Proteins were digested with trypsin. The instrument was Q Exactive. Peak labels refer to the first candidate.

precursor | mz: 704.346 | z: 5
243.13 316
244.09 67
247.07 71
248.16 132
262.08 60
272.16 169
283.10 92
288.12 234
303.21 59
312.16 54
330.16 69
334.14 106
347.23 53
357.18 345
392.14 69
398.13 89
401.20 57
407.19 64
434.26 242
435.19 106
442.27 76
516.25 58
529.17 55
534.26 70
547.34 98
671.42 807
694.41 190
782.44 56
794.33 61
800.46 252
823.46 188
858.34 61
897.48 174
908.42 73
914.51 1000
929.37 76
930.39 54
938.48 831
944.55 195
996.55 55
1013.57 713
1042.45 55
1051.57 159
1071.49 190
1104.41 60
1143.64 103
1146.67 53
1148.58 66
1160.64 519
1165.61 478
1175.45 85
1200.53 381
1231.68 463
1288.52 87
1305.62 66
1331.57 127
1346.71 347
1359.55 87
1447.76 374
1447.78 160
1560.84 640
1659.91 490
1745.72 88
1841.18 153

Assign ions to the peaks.
y2 +KR (303.21), y6 (671.42), y7 +E (800.46), y8 +N (914.51), y9 +V (1013.57), y10 +F (1160.64), y11 +A (1231.68), y12 +D (1346.71), y13 +T (1447.76), y14 +I (1560.84), y15 +V (1659.91), b3 +SAI (272.16), b9 (908.42), b10 +Y (1071.49), b11 +E (1200.53), b12 +M (1331.57), b16 (1745.72), y8-NH3 (897.48), y9-NH3 (996.55), int NE (244.09), int MD (247.07), int TDA (288.12), int ITD-H2O (312.16), int ITD (330.16), int DAF (334.14), int ITDA (401.20), int TDAF (435.19)

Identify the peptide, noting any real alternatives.
SAIANAEHNYEMDANNLVITDAFVNEGPTLKR [0.99]

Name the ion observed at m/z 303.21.
Assignment for m/z 303.21: y2, i.e. the last 2 residues (KR), charge 1+.

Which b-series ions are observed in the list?
b3, b9, b10, b11, b12 and b16.

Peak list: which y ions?
y2, y6, y7, y8, y9, y10, y11, y12, y13, y14 and y15.